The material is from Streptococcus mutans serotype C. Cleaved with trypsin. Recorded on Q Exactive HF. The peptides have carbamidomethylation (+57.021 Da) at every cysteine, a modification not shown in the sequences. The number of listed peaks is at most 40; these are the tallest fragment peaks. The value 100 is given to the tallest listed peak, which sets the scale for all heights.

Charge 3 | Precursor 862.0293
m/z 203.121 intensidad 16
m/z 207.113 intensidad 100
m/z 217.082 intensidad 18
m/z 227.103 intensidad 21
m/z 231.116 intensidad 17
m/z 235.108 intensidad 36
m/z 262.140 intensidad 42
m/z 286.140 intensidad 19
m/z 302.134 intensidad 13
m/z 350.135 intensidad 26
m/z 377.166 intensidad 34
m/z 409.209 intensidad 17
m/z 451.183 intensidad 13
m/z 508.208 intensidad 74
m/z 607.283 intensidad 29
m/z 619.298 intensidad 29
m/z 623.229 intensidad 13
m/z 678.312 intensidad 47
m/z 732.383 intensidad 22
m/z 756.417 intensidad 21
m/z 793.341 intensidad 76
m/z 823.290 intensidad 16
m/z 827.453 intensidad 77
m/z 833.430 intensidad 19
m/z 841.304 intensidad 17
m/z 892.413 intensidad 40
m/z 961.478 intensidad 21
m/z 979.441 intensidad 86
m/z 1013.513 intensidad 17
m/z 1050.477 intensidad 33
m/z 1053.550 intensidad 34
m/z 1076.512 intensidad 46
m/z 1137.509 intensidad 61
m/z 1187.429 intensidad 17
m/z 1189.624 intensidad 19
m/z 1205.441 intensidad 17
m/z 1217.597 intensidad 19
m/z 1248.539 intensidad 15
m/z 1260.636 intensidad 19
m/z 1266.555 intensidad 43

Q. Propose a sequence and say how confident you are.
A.
  SFDTGDSMYNSLESASVDAVMDDK: 0.99

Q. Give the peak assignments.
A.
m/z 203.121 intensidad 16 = int VM-CO
m/z 207.113 intensidad 100 = a2
m/z 217.082 intensidad 18 = int DT
m/z 227.103 intensidad 21 = none
m/z 231.116 intensidad 17 = int VM
m/z 235.108 intensidad 36 = b2
m/z 262.140 intensidad 42 = y2
m/z 286.140 intensidad 19 = int VDA
m/z 302.134 intensidad 13 = int SVD
m/z 350.135 intensidad 26 = b3
m/z 377.166 intensidad 34 = y3
m/z 409.209 intensidad 17 = none
m/z 451.183 intensidad 13 = b4
m/z 508.208 intensidad 74 = b5
m/z 607.283 intensidad 29 = none
m/z 619.298 intensidad 29 = none
m/z 623.229 intensidad 13 = b6
m/z 678.312 intensidad 47 = y6
m/z 732.383 intensidad 22 = none
m/z 756.417 intensidad 21 = none
m/z 793.341 intensidad 76 = y7
m/z 823.290 intensidad 16 = b8-H2O
m/z 827.453 intensidad 77 = none
m/z 833.430 intensidad 19 = none
m/z 841.304 intensidad 17 = b8
m/z 892.413 intensidad 40 = y8
m/z 961.478 intensidad 21 = none
m/z 979.441 intensidad 86 = y9
m/z 1013.513 intensidad 17 = none
m/z 1050.477 intensidad 33 = y10
m/z 1053.550 intensidad 34 = none
m/z 1076.512 intensidad 46 = none
m/z 1137.509 intensidad 61 = y11
m/z 1187.429 intensidad 17 = b11-H2O
m/z 1189.624 intensidad 19 = none
m/z 1205.441 intensidad 17 = b11
m/z 1217.597 intensidad 19 = none
m/z 1248.539 intensidad 15 = y12-H2O
m/z 1260.636 intensidad 19 = none
m/z 1266.555 intensidad 43 = y12

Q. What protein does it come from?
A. ABC transporter substrate-binding protein/permease (IGS65_004085, A0AAX1K5A2), residues 160 to 183.